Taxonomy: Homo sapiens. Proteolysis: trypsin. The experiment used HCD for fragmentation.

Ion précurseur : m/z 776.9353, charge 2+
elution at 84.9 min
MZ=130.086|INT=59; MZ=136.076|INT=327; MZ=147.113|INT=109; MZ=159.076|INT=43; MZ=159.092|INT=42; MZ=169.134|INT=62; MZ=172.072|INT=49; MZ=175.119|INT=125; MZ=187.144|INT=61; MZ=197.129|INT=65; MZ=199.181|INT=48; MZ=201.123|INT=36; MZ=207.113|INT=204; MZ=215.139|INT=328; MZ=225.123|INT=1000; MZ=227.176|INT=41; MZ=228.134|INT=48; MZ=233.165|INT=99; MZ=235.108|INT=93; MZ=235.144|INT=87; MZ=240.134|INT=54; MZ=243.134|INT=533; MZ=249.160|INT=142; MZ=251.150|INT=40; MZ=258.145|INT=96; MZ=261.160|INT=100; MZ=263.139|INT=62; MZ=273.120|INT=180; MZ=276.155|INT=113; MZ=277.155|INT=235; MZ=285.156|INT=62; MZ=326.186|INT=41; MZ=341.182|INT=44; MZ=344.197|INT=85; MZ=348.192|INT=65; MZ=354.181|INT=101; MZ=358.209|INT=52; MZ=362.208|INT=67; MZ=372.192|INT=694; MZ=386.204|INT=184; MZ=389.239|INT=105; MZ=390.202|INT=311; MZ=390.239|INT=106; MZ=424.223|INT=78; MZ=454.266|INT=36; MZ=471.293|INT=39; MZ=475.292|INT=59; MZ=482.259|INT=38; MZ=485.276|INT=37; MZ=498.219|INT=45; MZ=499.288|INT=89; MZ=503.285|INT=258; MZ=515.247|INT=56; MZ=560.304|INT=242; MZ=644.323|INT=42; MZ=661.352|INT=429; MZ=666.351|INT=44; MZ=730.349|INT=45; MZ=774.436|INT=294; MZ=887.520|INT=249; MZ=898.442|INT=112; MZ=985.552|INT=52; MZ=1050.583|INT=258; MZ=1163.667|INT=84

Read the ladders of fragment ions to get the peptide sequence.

Precursor m/z 776.9353, charge 2+, neutral mass 1551.856 Da.

y ions in order from the C-terminus, measured from water plus a proton (19.018):
y1 147.113: +128.095 = K
y2 276.155: +129.042 = E
y3 389.239: +113.084 = L/I
y5 560.304: +171.065 = a mass that would fit G + N
y6 661.352: +101.048 = T
y7 774.436: +113.084 = L/I
y8 887.520: +113.084 = L/I
y10 1163.667: +276.147 = a mass that would fit L/I + Y
Spacing between the final y ion and MH+: 389.20 = an unread stretch

b series read N-terminus first; origin at a proton (1.007):
b2 243.134: +242.127 = a mass that would fit E + L/I, or K + N
b3 390.202: +147.068 = F
b4 503.285: +113.083 = L/I
b5 666.351: +163.066 = Y
b ion 1050.583: +384.232 = an unread stretch

Between the cleavages of b 1050.583 and y 560.304, by the precursor mass: 57.02 = G
Between the cleavages of b 1050.583 and y 389.239, by the precursor mass: 114.05 = N

These singly charged ions give only part of the sequence: {242.127}FLYLLTGNLEK. Each L may be isoleucine.

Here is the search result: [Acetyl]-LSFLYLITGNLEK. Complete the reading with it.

The gap of 242.127 is [Acetyl]-LS, calculated 242.127.
The whole peptide comes to 1551.855 Da, against 1551.856 measured.

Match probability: 99%
Annotation:
130.086 → y1-NH3
136.076 → Y immonium
147.113 → y1
159.076 → internal TG
172.072 → internal GN
199.181 → internal LI-CO
207.113 → internal SF-CO
215.139 → a2
225.123 → b2-H2O
227.176 → internal LI
228.134 → internal NL
233.165 → internal FL-CO
235.108 → internal SF
243.134 → b2
249.160 → internal LY-CO
258.145 → y2-H2O
261.160 → internal FL
273.120 → internal TGN
276.155 → y2
277.155 → internal LY
285.156 → internal GNL
348.192 → internal SFL
362.208 → a3
372.192 → b3-H2O
386.204 → internal ITGN
389.239 → y3
390.202 → b3
390.239 → internal LYL
424.223 → internal FLY
475.292 → a4
485.276 → b4-H2O
503.285 → b4
560.304 → y5
644.323 → y6-NH3
661.352 → y6
666.351 → b5
774.436 → y7
887.520 → y8
1050.583 → b9
1163.667 → y10